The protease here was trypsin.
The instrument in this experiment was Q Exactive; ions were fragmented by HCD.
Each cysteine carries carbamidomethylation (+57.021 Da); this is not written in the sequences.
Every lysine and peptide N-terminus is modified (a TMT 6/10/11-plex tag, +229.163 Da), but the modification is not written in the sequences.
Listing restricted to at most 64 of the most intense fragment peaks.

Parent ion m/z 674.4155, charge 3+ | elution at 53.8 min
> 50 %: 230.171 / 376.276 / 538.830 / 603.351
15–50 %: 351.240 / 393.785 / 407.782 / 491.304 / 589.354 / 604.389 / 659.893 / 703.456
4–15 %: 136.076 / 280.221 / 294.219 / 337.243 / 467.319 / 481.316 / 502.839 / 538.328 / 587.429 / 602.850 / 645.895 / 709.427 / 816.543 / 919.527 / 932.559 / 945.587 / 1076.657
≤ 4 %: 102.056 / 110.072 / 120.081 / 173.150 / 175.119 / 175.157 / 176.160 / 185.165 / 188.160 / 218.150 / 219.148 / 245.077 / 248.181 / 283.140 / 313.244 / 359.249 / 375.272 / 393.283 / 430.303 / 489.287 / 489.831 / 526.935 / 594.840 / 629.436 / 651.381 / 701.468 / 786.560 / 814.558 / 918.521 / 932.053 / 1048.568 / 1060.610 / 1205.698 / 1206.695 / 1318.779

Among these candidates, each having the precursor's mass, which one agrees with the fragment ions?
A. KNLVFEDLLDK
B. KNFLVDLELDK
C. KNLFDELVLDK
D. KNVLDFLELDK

C (KNLFDELVLDK). The b and y ion matches total 10 for A, 10 for B, 21 for C and 8 for D.

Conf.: very high
Ions assigned:
* 538.830 = b5++
* 376.276 = y1
* 603.351 = b6++
* 230.171 = tag ion
* 604.389 = y3
* 659.893 = b7++
* 491.304 = y2
* 407.782 = b3++
* 703.456 = y4
* 351.240 = b2++
* 481.316 = b4++
* 709.427 = b8++
* 1076.657 = b5
* 294.219 = b1++
* 816.543 = y5
* 945.587 = y6
* 587.429 = b1
* 120.081 = immonium F
* 1206.695 = b6 M+1
* 1205.698 = b6
* 701.468 = b2
* 359.249 = y1-NH3
* 1318.779 = b7
* 651.381 = b7-NH3++
* 786.560 = a3
* 245.077 = internal DE
* 102.056 = immonium E
* 594.840 = b6-NH3++
* 1060.610 = y7
* 814.558 = b3